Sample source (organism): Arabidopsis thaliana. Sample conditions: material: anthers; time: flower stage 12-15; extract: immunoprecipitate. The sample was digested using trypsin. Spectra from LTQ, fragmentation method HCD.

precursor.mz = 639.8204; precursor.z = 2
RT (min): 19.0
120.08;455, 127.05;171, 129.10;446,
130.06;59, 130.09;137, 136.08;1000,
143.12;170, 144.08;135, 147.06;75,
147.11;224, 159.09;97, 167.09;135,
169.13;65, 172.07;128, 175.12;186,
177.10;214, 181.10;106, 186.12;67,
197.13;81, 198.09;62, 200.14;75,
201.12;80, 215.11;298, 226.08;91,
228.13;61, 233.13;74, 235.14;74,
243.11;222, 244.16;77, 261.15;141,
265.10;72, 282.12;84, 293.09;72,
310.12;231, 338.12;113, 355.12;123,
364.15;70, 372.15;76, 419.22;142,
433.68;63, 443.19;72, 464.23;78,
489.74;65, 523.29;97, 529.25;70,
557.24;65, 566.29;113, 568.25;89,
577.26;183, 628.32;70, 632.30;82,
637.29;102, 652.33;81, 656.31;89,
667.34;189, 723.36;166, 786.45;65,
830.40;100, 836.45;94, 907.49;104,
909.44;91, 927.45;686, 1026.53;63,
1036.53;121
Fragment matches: imm. Y at 136.08, y1-H2O+ at 129.10, a2+ at 215.11, y1+ at 147.11, b2+ at 243.11, y6+ at 723.36, y2+ at 261.15, y1-NH3+ at 130.09, a1+ at 144.08, b1+ at 172.07, b3-NH3+ at 355.12, y9+ at 1036.53, y8+ at 907.49, y4+ at 523.29, y7+ at 836.45, b2-NH3+ at 226.08, y5+ at 652.33, b3+ at 372.15, b4+ at 443.19, internal-AEY at 364.15
Top hit: [Carbamidomethyl]-NAEALAEYVNK
Confidence: 85%
Runners-up: something else (15%)
Mods: carbamidomethylation on the N-terminus; Chemical formula: C55H87N15O20; Precursor mass error: +0.8 ppm; Matched intensity: 42%; Precursor neutral mass: 1277.626 Da